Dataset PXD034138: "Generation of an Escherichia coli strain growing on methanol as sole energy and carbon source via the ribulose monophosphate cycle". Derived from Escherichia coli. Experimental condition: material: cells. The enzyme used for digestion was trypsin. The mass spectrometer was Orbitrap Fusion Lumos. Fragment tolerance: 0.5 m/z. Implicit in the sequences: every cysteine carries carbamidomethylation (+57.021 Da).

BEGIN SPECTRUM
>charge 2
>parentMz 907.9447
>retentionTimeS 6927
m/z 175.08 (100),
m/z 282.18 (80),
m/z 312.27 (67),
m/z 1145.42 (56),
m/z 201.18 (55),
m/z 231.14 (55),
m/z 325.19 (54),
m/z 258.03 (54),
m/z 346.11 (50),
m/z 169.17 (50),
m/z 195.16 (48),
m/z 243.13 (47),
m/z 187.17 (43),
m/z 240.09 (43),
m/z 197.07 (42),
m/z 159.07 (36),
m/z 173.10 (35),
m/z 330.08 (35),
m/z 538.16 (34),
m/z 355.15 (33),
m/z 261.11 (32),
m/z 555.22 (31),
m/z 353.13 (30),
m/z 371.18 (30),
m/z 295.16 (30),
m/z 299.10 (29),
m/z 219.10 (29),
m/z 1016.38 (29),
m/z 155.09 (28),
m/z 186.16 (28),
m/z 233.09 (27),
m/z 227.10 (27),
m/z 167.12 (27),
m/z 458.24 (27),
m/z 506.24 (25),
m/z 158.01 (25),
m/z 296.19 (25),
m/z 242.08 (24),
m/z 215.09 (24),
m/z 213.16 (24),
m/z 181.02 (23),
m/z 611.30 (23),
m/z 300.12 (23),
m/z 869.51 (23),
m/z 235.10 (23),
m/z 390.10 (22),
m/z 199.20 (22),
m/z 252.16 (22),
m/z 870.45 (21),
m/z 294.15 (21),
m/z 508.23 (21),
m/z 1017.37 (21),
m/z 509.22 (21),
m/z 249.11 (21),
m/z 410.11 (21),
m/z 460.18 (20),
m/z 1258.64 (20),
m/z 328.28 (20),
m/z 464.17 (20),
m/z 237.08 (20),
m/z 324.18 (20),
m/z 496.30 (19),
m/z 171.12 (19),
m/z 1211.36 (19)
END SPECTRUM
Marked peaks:
y1 +R 175.08
y2 +H 312.27
y5 +GGE 555.22
y7 +WQ 869.51
y8 +F 1016.38
y9 +E 1145.42
y10 +I 1258.64
b2 +VS 187.17
y1-NH3 158.01
y2-H2O 294.15
b2-H2O 169.17
b3-H2O 282.18
y8 13C 1017.37
ID: VSLEQIEFWQGGEHR
Confidence in the match: 0.99
Calculated mass: 1813.8747 Da | Mass error: +0.1 ppm | Intensity explained: 27% | Backbone bonds with an ion: 8 of 14 | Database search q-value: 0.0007 | Source protein: Pyridoxine/pyridoxamine 5'-phosphate oxidase (pdxH, Q8X647) | Organism: Escherichia coli | Stretches of unproven order: V1-S2, L3-Q5, W9-Q10, G11-E13